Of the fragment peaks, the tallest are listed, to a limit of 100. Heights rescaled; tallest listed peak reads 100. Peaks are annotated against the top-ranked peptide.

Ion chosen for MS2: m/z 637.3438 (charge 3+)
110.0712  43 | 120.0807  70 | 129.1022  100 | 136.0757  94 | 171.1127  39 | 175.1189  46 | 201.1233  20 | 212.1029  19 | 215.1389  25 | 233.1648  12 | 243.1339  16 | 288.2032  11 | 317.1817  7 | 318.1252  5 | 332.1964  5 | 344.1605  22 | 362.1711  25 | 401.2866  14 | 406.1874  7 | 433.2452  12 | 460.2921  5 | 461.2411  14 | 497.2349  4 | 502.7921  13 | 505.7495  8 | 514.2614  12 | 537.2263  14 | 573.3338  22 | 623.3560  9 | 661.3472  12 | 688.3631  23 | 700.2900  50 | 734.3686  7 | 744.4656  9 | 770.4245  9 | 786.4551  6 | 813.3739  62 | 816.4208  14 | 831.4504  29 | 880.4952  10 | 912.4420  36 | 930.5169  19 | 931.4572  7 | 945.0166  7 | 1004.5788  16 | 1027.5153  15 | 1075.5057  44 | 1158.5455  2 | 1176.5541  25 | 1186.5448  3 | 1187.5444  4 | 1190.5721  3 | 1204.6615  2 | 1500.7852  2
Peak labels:
y1 +R: 175.1189
y2 +L: 288.2032
y3 +I: 401.2866
y5 +GD: 573.3338
y6 +D: 688.3631
y7 +Q: 816.4208
y9 +PN: 1027.5153
y9(2+): 514.2614
y10 +Y: 1190.5721
y9-NH3(2+): 505.7495
a2: 233.1648
LAF internal: 332.1964
FKLA internal: 460.2921
imm. F: 120.0807
imm. Y: 136.0757
Leading candidate: IFKLAFYPNQDGDILR
Conf.: 99%
PTMs: none | Mass error: -0.1 ppm | Bonds covered: 8 of 15 | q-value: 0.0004 | From protein: GTPase-activating protein and VPS9 domain-containing protein 1 (GAPVD1, Q14C86) | Residues: 1325-1340 | Taxon: Homo sapiens | Precursor neutral mass: 1909.010 Da | Residues the ladder does not order: I1-F6, P8-N9, G12-D13

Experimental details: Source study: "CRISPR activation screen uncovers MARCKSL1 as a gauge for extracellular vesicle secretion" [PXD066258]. Biological source: Homo sapiens. Protein digestion was performed with trypsin. For these spectra the fragmentation method was HCD.